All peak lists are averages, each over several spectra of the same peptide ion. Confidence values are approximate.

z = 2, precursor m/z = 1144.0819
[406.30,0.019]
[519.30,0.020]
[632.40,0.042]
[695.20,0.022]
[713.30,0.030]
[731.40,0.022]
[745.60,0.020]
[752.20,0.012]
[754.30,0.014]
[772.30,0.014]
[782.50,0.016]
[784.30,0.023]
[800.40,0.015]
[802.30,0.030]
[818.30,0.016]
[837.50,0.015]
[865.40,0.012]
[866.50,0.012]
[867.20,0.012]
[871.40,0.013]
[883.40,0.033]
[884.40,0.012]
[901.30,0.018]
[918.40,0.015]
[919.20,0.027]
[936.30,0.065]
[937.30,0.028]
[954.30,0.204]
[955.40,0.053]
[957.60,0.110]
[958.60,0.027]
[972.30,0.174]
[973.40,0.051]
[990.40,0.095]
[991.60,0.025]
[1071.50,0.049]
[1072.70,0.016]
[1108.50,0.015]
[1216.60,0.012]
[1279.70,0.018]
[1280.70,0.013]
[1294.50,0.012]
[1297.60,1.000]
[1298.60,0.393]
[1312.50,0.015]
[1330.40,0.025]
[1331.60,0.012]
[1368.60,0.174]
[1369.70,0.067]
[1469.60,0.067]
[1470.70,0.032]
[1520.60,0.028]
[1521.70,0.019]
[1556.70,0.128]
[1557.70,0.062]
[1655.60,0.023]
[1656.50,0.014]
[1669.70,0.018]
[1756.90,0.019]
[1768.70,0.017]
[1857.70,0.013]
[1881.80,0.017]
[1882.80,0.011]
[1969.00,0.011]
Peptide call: SGWVTSLSTAPENPDILLSGSR [99%]
Modified residues: none; Molecular formula: C99H159N27O35; Matched intensity: 72%; Species: Schizosaccharomyces pombe
Assigned peaks: y6 632.40, y9 957.60, y10 1071.50, y12 1297.60, y13 1368.60, y14 1469.60, y15 1556.70, b7 731.40, b10 990.40, b13 1330.40, b16 1655.60, b7-H2O 713.30, b10-H2O 972.30, b13-H2O 1312.50, y9 isotope 958.60, b10 isotope 991.60, y10 isotope 1072.70, y12 isotope 1298.60, b13 isotope 1331.60, y13 isotope 1369.70, y14 isotope 1470.70, y15 isotope 1557.70, b16 isotope 1656.50

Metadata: The sample was taken from Schizosaccharomyces pombe. The fragmentation method was CID. Low-resolution MS/MS; allow 0.5 m/z on fragment masses.